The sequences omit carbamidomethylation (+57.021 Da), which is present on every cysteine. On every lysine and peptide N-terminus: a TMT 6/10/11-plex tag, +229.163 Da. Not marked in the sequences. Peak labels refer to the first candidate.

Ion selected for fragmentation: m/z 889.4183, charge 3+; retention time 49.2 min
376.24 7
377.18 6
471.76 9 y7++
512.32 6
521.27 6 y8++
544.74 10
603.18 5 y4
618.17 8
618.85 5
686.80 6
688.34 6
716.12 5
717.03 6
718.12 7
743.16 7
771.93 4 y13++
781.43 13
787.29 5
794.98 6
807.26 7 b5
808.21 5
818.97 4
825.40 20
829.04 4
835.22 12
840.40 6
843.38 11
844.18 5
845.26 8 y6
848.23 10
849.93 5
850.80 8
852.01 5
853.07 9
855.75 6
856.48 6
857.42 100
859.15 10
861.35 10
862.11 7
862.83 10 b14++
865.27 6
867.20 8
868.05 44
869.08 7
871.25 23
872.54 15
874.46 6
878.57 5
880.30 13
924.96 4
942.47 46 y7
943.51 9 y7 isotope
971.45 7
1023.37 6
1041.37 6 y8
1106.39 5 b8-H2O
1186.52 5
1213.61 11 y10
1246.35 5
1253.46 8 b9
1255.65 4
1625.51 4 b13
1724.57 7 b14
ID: ISTM[Oxidation]EDTTEAEGDVPELYHQR (confidence 0.99)
Modified residues: oxidation on M4
Chemical formula: C109[13C]4H177N28[15N]O43S
Calculated mass: 2665.2380 Da
Matched intensity: 22%
Cleavages seen: 8 of 20
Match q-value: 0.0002
Organism: Sus scrofa
Order not fixed by the main ion series: I1-E5, D6-T8, A10-E11, G12-D13, E16-L17, Y18-R21

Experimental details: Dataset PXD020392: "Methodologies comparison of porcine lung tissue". Source organism: Sus scrofa domesticus. Sample details: material: lung tissue; tmt mix: control and hydrogen sulfide inhalation lung samples; fraction: fraction 4. The proteins had been digested by trypsin. Fragment spectra were generated by CID and measured on Orbitrap Fusion Lumos. Low-resolution MS/MS; allow 0.5 m/z on fragment masses.